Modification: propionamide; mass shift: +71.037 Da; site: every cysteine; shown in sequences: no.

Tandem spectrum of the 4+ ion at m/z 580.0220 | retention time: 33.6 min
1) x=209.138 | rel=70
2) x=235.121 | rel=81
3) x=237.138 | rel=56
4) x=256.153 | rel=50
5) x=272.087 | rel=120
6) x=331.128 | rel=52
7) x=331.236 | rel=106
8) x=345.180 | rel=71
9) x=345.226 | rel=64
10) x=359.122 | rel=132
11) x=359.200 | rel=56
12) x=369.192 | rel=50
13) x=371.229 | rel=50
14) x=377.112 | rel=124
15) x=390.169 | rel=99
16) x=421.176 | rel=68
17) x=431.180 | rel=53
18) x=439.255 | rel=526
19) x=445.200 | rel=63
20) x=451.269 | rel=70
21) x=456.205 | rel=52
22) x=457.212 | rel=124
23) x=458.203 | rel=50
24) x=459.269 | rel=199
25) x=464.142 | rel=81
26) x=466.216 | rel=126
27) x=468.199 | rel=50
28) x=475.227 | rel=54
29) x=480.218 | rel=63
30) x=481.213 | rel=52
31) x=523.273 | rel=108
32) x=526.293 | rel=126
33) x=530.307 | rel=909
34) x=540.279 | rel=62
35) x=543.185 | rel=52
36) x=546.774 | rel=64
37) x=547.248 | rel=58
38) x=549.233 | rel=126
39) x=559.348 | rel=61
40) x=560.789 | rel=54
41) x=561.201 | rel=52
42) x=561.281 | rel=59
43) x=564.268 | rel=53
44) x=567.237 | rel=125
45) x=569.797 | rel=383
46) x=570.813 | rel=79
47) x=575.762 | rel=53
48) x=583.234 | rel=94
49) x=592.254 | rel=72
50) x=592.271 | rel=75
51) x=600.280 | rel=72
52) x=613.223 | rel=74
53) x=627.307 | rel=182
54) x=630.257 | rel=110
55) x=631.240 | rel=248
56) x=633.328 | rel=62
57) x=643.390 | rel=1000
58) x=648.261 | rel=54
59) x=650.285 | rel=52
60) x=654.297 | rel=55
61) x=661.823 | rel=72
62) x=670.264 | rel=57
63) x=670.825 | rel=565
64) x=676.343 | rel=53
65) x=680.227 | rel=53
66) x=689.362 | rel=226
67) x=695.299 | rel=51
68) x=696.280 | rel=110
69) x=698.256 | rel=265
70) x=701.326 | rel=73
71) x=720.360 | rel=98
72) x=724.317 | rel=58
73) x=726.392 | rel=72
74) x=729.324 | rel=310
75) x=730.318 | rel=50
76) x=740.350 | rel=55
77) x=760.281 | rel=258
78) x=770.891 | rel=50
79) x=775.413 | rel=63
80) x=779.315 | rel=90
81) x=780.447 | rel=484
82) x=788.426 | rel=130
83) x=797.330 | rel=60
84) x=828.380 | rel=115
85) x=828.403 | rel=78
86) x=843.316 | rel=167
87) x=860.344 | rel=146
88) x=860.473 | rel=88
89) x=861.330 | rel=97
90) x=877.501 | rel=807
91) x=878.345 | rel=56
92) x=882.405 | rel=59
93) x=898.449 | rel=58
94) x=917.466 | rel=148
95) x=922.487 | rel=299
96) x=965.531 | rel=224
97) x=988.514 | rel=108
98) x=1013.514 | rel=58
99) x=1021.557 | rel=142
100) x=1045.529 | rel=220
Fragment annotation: y3 +IGR at 345.226, y4 +N at 459.269, y5 +A at 530.307, y6 +I at 643.390, y7 +H at 780.447, y8 +P at 877.501, y8(2+) at 439.255, y10(2+) +CS at 569.797, y11(2+) +D at 627.307, y12(2+) +S at 670.825, y13(2+) +V at 720.360, y14(2+) +T at 770.891, b5 at 648.261, y8-NH3 at 860.473, y10-H2O(2+) at 560.789, y10-NH3(2+) at 561.281, y12-H2O(2+) at 661.823, b5-H2O at 630.257, b5-NH3 at 631.240, b6-NH3 at 760.281, b7-H2O at 860.344, b7-NH3 at 861.330, b8-H2O(2+) at 480.218, precursor-NH3(4+) at 575.762, PH internal at 235.121, SDC internal at 377.112, SDCS internal at 464.142
Top candidate: QM(ox)EKDETVSDCSPHIANIGR
Confidence: almost certain
Alternatives: none in contention
Mods: oxidation on M2
Molecular formula: C93H153N29O36S2
Monoisotopic mass: 2316.0474 Da
Mass error: +4.9 ppm
Matched intensity: 51%
Backbone bonds with an ion: 12 of 19
Organism: Homo sapiens
Precursor neutral mass: 2316.059 Da
Order not fixed by the main ion series: Q1-D5, C11-S12, I18-R20

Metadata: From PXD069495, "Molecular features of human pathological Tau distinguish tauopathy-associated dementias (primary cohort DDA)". Source species: Homo sapiens. Sample conditions: material: cerebral cortex; clinical group: chronic traumatic encephalopathy; extract: sarkosyl-insoluble fraction. Protease used: trypsin. These spectra were measured on timsTOF Pro.